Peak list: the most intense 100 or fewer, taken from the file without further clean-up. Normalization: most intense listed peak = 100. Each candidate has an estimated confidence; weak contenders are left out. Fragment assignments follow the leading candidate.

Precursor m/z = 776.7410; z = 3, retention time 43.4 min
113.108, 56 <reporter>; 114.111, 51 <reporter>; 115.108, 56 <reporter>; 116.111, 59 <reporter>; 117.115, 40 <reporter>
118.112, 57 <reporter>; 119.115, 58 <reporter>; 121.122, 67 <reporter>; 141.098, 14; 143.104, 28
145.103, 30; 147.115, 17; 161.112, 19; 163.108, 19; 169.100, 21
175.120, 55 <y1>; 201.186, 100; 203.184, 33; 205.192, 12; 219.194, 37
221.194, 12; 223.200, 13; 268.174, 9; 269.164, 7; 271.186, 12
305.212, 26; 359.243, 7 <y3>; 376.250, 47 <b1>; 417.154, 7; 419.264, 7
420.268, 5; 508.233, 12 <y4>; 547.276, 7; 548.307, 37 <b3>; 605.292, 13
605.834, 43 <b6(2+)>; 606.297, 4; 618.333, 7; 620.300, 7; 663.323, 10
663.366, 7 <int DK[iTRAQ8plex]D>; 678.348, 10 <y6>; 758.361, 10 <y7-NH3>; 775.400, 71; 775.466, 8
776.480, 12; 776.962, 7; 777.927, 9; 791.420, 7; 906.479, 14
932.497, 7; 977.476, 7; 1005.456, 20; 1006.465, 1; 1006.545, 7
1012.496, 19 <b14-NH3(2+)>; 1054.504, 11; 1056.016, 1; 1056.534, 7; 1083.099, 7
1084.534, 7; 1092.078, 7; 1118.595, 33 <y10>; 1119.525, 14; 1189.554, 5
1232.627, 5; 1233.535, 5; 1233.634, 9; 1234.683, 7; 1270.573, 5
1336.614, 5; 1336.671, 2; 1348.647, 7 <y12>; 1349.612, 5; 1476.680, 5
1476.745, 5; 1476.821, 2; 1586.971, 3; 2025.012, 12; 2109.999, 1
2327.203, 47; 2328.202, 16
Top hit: [iTRAQ8plex]-AGDK[iTRAQ8plex]DDITEPAVC[Methylthio]ALR
Confidence: firm, 99%
Not ruled out: none
Modified residues: an iTRAQ 8-plex tag on the N-terminus, an iTRAQ 8-plex tag on K4 and methylthio (MMTS) blocking on C13 | Elemental formula: C84[13C]14H166N26[15N]2O32S2 | Precursor mass error: -2.7 ppm | Share of listed intensity explained: 47% | Cleavages seen: 8 of 15 | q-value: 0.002 | Protein match: Junction plakoglobin (JUP, P14923) | Position in protein: 445-460

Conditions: Organism(s): Homo sapiens. Recorded for this sample: strain: Calu-3; material: cells. Proteolytic enzyme: trypsin. The peptides were measured on TripleTOF 5600.